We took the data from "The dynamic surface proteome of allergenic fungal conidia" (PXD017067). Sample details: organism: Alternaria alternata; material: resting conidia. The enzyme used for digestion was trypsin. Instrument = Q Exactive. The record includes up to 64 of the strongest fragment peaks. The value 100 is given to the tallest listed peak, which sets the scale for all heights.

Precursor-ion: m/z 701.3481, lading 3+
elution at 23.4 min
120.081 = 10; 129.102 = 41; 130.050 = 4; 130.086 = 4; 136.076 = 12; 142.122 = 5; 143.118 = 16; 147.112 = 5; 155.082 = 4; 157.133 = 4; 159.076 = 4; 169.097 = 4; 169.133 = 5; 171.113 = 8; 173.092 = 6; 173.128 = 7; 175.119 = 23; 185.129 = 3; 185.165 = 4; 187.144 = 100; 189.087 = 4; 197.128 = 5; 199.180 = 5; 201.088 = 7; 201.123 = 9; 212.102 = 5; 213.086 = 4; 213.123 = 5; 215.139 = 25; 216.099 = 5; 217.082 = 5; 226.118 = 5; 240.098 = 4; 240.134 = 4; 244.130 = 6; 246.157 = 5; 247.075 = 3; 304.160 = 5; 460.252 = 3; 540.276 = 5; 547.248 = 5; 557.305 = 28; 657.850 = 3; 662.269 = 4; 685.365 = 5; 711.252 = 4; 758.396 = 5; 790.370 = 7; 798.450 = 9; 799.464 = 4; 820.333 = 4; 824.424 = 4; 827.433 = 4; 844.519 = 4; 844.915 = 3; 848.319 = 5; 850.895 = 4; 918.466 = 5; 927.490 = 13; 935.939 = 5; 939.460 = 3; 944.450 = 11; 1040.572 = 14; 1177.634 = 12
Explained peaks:
y1: 175.119
y4: 460.252
y5: 557.305
y6: 685.365
y7: 798.450
y8: 927.490
y9: 1040.572
y10: 1177.634
y11++: 657.850
y17++: 944.450
b2: 215.139
y5-NH3: 540.276
y17-NH3++: 935.939
b2-H2O: 197.128
a2: 187.144
internal GL-CO: 143.118
internal PG: 155.082
internal IA-CO: 157.133
internal GL: 171.113
internal AE-CO: 173.092
internal IA: 185.129
internal AE: 201.088
internal QP: 226.118
Match: TIAEGDSNHHLELQPGLDR, probability 99%
Intensity explained: 57%
Backbone bonds with an ion: 10 of 18
Stretches of unproven order: T1-I2, A3-N8, G16-D18